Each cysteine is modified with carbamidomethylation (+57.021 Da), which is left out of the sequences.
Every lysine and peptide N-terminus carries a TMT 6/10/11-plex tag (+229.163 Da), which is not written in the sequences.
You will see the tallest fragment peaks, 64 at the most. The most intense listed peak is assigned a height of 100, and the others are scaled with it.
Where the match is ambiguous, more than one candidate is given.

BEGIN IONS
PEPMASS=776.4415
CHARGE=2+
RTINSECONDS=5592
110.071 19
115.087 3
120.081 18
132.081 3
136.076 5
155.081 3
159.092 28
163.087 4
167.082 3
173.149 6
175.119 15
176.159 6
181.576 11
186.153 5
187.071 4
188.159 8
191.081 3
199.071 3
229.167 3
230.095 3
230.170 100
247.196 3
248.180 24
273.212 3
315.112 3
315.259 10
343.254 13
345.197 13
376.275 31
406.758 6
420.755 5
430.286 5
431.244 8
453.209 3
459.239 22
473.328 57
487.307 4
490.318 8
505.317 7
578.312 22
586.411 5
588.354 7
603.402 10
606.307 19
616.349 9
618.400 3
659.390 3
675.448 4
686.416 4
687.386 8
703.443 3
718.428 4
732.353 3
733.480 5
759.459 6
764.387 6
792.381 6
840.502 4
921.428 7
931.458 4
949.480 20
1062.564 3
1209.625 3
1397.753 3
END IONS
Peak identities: {"120.081": "Imm-F", "230.170": "whole tag", "315.259": "a1", "343.254": "b1", "376.275": "y1", "430.286": "b2", "487.307": "b3", "490.318": "y2", "588.354": "a4", "603.402": "y3", "616.349": "b4", "659.390": "a5", "687.386": "b5", "718.428": "y4", "949.480": "b7", "1062.564": "b8", "1209.625": "y9"}
First choice: LSGEAFDINK
Confidence: 99%
Other contenders: -
Molecular formula: C64[13C]8H116N14[15N]2O21
Theoretical neutral mass: 1550.8710 Da
Backbone bonds with an ion: 9 of 9
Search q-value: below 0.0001
Protein's organism: Mus musculus
Precursor neutral mass: 1550.868 Da
Residues whose order the peaks leave open: none

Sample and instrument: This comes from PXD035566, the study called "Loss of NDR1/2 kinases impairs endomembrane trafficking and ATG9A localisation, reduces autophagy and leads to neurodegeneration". Sampled organism(s): Mus musculus. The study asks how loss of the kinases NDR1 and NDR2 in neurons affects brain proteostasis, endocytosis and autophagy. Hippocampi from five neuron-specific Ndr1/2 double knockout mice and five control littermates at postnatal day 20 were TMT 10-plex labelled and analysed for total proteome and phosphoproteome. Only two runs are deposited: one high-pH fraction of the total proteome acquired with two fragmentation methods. Conditions of this sample: strain: C57BL/6J background; material: hippocampus; time: postnatal day 20; extract: total proteome (phospho-enrichment flow-through), high-pH reversed-phase fraction; tmt mix: 5 control and 5 Ndr1/2 double knockout hippocampi; fraction: high-pH fraction 4. Protein digestion was performed with trypsin. Tandem mass spectra were obtained on Orbitrap Eclipse by means of HCD fragmentation.